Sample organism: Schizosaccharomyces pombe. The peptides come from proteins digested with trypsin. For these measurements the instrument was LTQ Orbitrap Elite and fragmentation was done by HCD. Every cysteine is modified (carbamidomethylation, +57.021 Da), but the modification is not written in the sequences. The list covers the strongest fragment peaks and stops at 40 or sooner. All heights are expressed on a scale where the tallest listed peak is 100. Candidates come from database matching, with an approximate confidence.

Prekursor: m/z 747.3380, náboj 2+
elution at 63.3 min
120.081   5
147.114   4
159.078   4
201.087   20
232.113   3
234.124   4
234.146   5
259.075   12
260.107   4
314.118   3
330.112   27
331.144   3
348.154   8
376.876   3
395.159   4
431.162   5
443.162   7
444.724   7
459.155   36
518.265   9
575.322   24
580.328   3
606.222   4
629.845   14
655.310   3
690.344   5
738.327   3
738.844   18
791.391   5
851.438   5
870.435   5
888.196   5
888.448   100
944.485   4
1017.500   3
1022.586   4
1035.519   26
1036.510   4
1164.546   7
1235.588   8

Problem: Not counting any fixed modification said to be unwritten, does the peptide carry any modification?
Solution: Yes, it bears cyclisation to pyroglutamate on the N-terminus and oxidation on M2.

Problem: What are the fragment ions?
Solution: 147.114 y1, 234.146 y2, 575.322 y5, 690.344 y6, 791.391 y7, 888.448 y8, 444.724 y8++, 1035.519 y9, 518.265 y9++, 1164.546 y10, 1235.588 y11, 259.075 b2, 330.112 b3, 459.155 b4, 606.222 b5, 870.435 y8-H2O, 1017.500 y9-H2O, 395.159 b4-CH4SO, 431.162 a4, 738.327 precursor-H2O++, 201.087 internal AE, 348.154 internal AEF, 655.310 internal PTDPML, 120.081 imm F

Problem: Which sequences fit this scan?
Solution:
- (pyro)-QM(ox)AEFPTDPMLSK (very strong)

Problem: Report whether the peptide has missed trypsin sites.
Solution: Zero.

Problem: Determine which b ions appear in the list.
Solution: b2, b3, b4 and b5.